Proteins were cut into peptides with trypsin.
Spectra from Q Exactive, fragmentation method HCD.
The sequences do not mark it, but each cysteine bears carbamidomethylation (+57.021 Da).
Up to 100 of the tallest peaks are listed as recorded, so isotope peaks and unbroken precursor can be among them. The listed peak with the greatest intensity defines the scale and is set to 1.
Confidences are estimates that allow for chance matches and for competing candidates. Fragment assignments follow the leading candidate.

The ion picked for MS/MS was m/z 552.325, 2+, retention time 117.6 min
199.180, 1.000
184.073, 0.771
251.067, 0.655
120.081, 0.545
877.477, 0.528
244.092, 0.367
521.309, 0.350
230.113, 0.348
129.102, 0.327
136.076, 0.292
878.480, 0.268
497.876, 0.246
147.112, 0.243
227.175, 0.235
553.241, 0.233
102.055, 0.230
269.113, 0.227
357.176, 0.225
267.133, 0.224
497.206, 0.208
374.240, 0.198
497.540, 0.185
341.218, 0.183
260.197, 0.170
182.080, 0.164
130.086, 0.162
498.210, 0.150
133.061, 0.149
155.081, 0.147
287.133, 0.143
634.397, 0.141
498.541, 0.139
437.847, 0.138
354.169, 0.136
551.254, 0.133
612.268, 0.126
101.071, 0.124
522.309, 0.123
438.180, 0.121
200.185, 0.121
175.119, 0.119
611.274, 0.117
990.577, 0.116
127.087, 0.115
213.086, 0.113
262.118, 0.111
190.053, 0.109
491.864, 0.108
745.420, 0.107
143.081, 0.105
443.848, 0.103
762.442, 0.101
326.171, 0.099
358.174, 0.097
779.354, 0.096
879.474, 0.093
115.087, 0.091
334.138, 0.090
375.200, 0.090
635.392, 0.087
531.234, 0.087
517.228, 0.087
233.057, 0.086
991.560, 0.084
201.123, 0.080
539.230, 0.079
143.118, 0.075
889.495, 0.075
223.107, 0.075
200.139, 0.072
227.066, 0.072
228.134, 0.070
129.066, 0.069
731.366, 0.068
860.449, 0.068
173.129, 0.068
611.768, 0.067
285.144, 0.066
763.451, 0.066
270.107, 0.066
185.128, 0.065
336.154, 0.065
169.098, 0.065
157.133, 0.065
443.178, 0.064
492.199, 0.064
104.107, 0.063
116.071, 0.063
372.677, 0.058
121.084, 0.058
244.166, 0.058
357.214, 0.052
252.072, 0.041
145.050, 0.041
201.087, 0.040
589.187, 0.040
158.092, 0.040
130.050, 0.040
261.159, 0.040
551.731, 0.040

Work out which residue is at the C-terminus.
K (lysine).

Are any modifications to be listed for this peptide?
No reportable modification.

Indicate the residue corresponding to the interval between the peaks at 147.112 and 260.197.
With a residue mass of 113.084, leucine or isoleucine (L/I) matches the gap of 113.085.

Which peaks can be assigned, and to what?
147.112 y1, 260.197 y2, 374.240 y3, 521.309 y4, 261.159 y4²⁺, 634.397 y5, 762.442 y6, 877.477 y7, 227.175 b2, 129.102 y1-H2O, 130.086 y1-NH3, 357.214 y3-NH3, 745.420 y6-NH3, 860.449 y7-NH3, 199.180 a2, 357.176 int LDQ, 375.200 int IFN, 101.071 Imm-Q, 120.081 Imm-F, 121.084 Imm-F+i, 200.185 a2+i, 522.309 y4+i, 763.451 y6+i, 878.480 y7+i

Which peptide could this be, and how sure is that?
{"LLDQIFNLK": 0.99}

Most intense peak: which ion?
The signal at m/z 199.180 is annotated a2: the first 2 residues (LL), charge 1+, minus CO.

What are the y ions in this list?
y1, y2, y3, y4, y5, y6 and y7.